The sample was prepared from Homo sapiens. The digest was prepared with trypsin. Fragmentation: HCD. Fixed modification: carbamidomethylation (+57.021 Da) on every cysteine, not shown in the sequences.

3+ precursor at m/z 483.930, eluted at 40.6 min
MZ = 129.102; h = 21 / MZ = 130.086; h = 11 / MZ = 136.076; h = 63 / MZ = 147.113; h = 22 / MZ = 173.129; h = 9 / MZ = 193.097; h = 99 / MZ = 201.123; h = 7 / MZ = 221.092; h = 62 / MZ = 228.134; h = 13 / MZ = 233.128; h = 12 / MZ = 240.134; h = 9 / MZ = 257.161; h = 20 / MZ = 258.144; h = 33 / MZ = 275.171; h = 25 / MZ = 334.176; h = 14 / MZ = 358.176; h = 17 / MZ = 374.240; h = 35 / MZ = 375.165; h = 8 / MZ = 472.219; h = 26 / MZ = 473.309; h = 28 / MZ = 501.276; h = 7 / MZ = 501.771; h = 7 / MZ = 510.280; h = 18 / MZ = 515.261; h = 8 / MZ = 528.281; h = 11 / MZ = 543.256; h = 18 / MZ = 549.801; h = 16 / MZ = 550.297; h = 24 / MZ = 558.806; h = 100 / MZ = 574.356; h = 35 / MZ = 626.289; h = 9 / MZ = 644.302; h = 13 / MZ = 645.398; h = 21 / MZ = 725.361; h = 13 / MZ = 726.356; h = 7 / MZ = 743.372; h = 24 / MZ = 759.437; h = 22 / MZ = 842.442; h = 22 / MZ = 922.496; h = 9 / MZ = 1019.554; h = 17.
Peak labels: 147.113: y1 +K | 275.171: y2 +Q | 374.240: y3 +V | 473.309: y4 +V | 574.356: y5 +T | 645.398: y6 +A | 759.437: y7 +N | 922.496: y8 +Y | 1019.554: y9 +P | 510.280: y9^2 | 558.806: y10^2 +P | 221.092: b2 +GY | 334.176: b3 +I | 528.281: b5 +PP | 129.102: y1-H2O | 130.086: y1-NH3 | 257.161: y2-H2O | 258.144: y2-NH3 | 501.276: y9-H2O^2 | 501.771: y9-NH3^2 | 549.801: y10-H2O^2 | 550.297: y10-NH3^2 | 193.097: a2 | 173.129: int TV-CO | 201.123: int TV | 228.134: int VQ | 358.176: int PPY | 375.165: int PYN | 472.219: int PPYN | 543.256: int PPYNA | 644.302: int PPYNAT | 136.076: immonium Y
Putative IDs:
  GYIPPYNATVVQK (prob. 99%)
Formula: C68H104N16O19
Matched intensity: 89%
From protein: Glutamyl-tRNA(Gln) amidotransferase subunit A, mitochondrial (QRSL1, Q9H0R6)
Residues the ladder does not order: G1-Y2